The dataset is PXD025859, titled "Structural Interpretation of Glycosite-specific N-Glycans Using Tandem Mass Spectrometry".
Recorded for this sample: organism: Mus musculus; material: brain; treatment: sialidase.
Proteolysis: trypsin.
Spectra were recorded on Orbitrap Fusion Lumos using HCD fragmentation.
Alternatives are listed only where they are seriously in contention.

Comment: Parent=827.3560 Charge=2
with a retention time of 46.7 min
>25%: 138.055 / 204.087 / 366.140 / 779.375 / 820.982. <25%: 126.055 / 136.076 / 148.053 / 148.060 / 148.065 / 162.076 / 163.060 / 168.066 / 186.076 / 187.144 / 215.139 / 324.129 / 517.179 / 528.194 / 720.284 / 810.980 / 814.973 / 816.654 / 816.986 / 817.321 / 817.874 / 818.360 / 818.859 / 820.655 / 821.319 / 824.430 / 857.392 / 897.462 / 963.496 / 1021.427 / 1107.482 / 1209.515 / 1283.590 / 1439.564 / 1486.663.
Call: TLGDC(cam)SYSYETTEK
Estimated confidence: 0.60
Precursor neutral mass: 1652.697 Da
Explained peaks: 136.076 Imm-Y | 187.144 a2 | 215.139 b2 | 720.284 y12++ | 857.392 y7 | 1107.482 y9 | 1439.564 y12